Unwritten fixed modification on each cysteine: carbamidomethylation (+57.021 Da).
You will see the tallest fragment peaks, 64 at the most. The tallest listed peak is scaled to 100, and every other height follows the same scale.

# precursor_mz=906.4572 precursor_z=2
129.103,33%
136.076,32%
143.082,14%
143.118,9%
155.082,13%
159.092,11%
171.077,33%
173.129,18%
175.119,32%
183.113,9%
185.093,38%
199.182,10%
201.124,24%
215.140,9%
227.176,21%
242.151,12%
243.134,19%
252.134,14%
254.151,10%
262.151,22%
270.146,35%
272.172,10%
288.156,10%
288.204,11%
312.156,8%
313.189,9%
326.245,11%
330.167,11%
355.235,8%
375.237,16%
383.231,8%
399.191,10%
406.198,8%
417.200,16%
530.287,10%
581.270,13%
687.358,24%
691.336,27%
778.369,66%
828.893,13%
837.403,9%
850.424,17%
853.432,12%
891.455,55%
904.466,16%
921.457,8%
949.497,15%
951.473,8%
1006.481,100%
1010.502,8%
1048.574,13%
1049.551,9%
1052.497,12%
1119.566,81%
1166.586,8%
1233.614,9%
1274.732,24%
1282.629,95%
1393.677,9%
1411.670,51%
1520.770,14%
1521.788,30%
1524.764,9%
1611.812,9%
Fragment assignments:
y9 1006.48
y11 1282.63
y10 1119.57
y7 778.37
y8 891.46
y12 1411.67
b3-H2O 270.15
y1 175.12
Y immonium 136.08
y6 691.34
b2 201.12
y2 262.15
int LE 243.13
a2 173.13
y3 375.24
int SSLE 417.20
int SLE 330.17
b5 530.29
b3 288.16
int LE-CO 215.14
b2-H2O 183.11
y13 1524.76
b4-H2O 383.23
int LEY 406.20
b8 921.46
int SLE-H2O 312.16
Best candidate: LSSLEYLDLSSNN(+0.98)LSR
Certainty: more likely than not
Also possible: LSSLEYLDLSSN(+0.98)NLSR, less likely
Source protein: Podocan (PODN, Q7Z5L7) | Species: Homo sapiens | Neutral mass: 1810.900 Da

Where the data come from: Source organism: Homo sapiens. Recorded for this sample: material: lung tissue; clinical group: adjacent non-malignant lung tissue; method: nanoLC-MS/MS, Q Exactive Plus, data-dependent, label-free. The proteins underwent trypsin digestion. Fragmentation type: HCD.